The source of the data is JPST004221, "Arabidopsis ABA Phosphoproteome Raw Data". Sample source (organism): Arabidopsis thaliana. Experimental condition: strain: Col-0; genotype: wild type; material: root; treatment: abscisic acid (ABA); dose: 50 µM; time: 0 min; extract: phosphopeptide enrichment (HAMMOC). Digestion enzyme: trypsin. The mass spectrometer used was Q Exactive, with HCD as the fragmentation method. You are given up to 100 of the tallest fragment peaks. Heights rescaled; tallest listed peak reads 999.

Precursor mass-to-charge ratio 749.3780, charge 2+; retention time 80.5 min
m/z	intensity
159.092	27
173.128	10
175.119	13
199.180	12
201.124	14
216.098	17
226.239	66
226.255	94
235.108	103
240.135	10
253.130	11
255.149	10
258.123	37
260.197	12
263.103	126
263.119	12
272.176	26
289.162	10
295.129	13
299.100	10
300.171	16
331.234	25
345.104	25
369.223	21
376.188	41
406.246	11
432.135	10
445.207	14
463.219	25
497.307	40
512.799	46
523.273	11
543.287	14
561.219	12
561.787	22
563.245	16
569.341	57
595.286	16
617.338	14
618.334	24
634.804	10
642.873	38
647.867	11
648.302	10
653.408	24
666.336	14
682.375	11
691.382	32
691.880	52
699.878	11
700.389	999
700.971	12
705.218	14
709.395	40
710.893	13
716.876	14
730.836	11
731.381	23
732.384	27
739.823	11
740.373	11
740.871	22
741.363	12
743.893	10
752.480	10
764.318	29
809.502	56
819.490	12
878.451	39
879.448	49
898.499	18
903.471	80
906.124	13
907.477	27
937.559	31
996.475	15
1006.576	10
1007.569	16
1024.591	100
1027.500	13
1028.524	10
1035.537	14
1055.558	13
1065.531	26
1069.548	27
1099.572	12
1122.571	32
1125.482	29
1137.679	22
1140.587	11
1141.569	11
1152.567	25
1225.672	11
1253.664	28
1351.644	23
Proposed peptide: DFLSQGVRPS[+79.9663]ALK
Posterior probability: 99%
Competing matches: none
Chemical formula: C63H105N18O22P
Monoisotopic mass: 1496.7388 Da
Matched intensity: 65%
Backbone bonds with an ion: 9 of 12
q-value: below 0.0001
Observed mass: 1496.741 Da
What each peak is: y2 +LK at 260.197; y3 +A at 331.234; y5 +PS[+79.9663] at 595.286; y8 +GVR at 907.477; y9 +Q at 1035.537; y10 +S at 1122.571; y10^2 at 561.787; y11^2 +L at 618.334; b2 +DF at 263.103; b3 +L at 376.188; b4 +S at 463.219; b6 +QG at 648.302; b8 +VR at 903.471; b12 at 1351.644; y5-H3PO4 at 497.307; y6-H3PO4 at 653.408; y7-H3PO4 at 752.480; y8-H3PO4 at 809.502; y9-H3PO4 at 937.559; y10-H3PO4 at 1024.591; y10-H3PO4^2 at 512.799; y11-H3PO4 at 1137.679; y11-H3PO4^2 at 569.341; y12-H3PO4^2 at 642.873; b4-H2O at 445.207; b10-H3PO4 at 1069.548; b11-H3PO4 at 1140.587; b12-H3PO4 at 1253.664; a2 at 235.108; parent-H3PO4^2 at 700.389; parent-H2O^2 at 740.373; parent-NH3^2 at 740.871; int. LS-CO at 173.128; int. LS at 201.124; int. SQ at 216.098